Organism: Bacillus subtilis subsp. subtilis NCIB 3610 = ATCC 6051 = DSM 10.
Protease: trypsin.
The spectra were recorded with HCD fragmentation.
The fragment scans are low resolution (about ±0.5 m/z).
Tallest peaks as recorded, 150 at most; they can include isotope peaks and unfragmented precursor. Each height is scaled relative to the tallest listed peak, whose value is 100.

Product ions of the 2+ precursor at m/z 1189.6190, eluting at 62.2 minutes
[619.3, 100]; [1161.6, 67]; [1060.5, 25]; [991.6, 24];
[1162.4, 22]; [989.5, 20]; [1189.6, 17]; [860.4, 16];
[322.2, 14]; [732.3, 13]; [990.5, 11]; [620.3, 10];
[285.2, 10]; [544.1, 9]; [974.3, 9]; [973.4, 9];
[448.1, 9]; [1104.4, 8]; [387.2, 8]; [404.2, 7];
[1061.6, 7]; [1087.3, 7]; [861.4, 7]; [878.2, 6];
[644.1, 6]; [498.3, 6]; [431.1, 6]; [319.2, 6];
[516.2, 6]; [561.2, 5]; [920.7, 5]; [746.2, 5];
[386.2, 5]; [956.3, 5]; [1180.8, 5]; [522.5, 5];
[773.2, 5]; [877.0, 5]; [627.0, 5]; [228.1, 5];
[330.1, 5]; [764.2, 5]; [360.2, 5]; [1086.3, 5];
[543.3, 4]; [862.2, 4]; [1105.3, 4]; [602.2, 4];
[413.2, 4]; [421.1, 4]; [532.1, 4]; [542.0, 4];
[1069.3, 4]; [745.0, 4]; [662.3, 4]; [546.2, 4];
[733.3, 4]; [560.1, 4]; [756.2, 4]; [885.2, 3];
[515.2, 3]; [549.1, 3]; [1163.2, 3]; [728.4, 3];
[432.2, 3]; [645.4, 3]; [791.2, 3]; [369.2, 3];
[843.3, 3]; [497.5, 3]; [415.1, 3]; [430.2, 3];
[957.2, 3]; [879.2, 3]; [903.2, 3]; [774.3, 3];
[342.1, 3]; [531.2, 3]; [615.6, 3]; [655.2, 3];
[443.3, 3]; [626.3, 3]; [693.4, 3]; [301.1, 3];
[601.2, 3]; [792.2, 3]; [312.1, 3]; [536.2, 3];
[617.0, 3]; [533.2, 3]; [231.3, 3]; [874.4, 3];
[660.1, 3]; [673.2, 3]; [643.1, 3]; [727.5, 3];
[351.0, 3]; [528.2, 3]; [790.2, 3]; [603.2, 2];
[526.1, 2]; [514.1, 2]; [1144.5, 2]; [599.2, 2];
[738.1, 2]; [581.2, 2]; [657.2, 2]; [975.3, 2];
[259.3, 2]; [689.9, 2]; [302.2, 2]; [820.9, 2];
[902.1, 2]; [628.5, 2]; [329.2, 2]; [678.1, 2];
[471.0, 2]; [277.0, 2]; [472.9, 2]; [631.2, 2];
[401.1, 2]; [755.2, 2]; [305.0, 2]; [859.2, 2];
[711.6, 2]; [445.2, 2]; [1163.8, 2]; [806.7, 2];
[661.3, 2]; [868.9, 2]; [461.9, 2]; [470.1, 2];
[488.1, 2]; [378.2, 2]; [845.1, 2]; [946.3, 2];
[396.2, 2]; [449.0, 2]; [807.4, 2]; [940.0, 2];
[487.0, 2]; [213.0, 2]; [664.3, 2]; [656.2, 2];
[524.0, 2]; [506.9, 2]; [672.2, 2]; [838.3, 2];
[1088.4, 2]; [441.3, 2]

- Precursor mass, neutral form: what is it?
  2377.223 Da, calculated as (m/z − 1.00728) × 2.

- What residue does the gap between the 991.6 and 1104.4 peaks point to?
  Taking the difference yields 112.8, in agreement with leucine or isoleucine (L/I), residue mass 113.1.

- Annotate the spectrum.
  y2	322.2
y3	421.1
y5	619.3
y6	732.3
y7	860.4
y8	989.5
y9	1060.5
y10	1161.6
b2	228.1
b3	285.2
b5	561.2
b6	662.3
b7	791.2
b9	991.6
b10	1104.4
y5-NH3	602.2
b4-NH3	415.1
b5-H2O	543.3
b5-NH3	544.1
b9-H2O	973.4
b9-NH3	974.3
y5 isotope	620.3
y6 isotope	733.3
y7 isotope	861.4
b9-NH3 isotope	975.3
y8 isotope	990.5
y9 isotope	1061.6
b10 isotope	1105.3
y10 isotope	1162.4

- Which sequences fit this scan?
    LNGFETEEAIITAEQIPTVFR (99%)

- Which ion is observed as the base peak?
  m/z 619.3, ion y5, the last 5 residues (PTVFR), charge 1+.

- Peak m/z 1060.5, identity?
  mz=1060.5; ion=y9; description=the last 9 residues (AEQIPTVFR), charge 1+

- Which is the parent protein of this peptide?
  Pyrrolidone-carboxylate peptidase (pcp, P28618), residues 28 to 48.